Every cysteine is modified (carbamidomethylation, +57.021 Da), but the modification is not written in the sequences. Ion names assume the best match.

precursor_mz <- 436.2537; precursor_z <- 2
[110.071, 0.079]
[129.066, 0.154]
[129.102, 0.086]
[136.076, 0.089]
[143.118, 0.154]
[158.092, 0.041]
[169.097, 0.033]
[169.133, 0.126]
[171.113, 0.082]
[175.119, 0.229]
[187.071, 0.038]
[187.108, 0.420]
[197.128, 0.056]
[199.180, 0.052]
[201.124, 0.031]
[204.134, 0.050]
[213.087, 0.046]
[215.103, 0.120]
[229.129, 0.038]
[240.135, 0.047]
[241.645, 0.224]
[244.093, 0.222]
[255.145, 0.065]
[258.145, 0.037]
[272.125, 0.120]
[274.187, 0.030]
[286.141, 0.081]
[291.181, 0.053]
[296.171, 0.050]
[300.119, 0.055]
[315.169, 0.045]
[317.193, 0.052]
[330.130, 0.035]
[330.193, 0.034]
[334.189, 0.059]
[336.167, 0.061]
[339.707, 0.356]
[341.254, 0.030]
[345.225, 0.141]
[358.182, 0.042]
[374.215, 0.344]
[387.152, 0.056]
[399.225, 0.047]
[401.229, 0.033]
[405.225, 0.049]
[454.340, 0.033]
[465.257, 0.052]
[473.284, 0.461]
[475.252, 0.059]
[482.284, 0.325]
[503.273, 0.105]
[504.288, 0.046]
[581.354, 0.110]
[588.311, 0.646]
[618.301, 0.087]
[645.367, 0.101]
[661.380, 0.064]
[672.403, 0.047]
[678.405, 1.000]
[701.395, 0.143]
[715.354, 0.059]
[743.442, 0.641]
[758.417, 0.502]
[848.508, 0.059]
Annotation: a2 = 143.118, y1-NH3 = 158.092, b2 = 171.113, y1 = 175.119, y2-NH3 = 229.129, internal DVG = 272.125, internal GID = 286.141, y3 = 317.193, y4 = 374.215, b4 = 399.225, y5 = 473.284, y6 = 588.311, y7 = 701.395, y8 = 758.417
Sequence: LGIDVGAAR
Est. probability: 0.99
Modified residues: none
Theoretical neutral mass: 870.4923 Da
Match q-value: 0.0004
Protein: Putative pre-16S rRNA nuclease (Rv2554c, P9WGV7)
Residues: 25-33
Organism: Mycobacterium tuberculosis
Observed mass: 870.493 Da
Probably co-isolated: GADVDGIPVHAVR, charge 3, m/z 435.90; its peaks: b2 = 129.066, b3 = 244.093, y2 = 274.187, y3 = 345.225, y4 = 482.284, y5 = 581.354, y6 = 678.405, y8 = 848.508

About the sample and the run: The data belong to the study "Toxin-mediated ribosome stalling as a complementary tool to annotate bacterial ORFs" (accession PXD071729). The sample originates from Mycobacterium tuberculosis H37Rv. Peptides were produced with trypsin as the protease. MS used: Orbitrap Eclipse.